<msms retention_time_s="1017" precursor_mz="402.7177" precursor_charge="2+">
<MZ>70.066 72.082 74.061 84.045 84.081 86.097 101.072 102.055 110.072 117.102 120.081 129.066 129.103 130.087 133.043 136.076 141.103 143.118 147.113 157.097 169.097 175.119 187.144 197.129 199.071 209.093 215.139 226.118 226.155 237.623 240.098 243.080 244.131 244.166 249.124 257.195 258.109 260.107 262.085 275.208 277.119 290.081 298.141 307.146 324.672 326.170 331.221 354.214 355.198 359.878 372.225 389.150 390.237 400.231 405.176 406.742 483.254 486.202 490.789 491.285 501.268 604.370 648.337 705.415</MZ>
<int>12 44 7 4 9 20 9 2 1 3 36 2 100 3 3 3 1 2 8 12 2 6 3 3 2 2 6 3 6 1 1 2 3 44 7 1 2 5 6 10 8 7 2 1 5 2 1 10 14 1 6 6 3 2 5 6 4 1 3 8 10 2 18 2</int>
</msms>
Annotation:
129.10 → a(2)
72.08 → imm. V
244.17 → y(2)
120.08 → imm. F
648.34 → y(5)
355.20 → y(3)-NH3
70.07 → imm. P
157.10 → b(2)
501.27 → y(4)
354.21 → y(3)-H2O
84.08 → imm. K-NH3
101.07 → imm. Q
147.11 → y(1)
277.12 → FE internal
249.12 → FE-CO internal
372.23 → y(3)
226.16 → y(2)-H2O
324.67 → y(5)++
405.18 → FEQ internal
84.05 → imm. E-H2O
483.25 → y(4)-H2O
130.09 → y(1)-NH3
226.12 → QP internal
102.06 → imm. E
258.11 → EQ internal
240.10 → EQ-H2O internal
Rank 1: GVFEQPK
Match probability: 99%
PTMs: none
Calculated monoisotopic mass: 803.4178 Da
Error: +3.8 ppm
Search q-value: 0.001
Observed mass: 803.421 Da
Order not fixed by the main ion series: G1-V2

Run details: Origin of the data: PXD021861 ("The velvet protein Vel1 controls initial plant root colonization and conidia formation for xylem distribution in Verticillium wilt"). Sample organism: Verticillium dahliae JR2. Mycelium grown 72 h in potato dextrose medium; lysate GFP-Trap pull-down, glycine elution, chloroform-methanol precipitation, RapiGest, trypsin digestion, StageTip cleanup; nanoLC on PepMap C18 50 cm column, Q Exactive HF, HCD, label-free quantification. Digestion: trypsin. Fragment spectra were generated by HCD and measured on Q Exactive HF.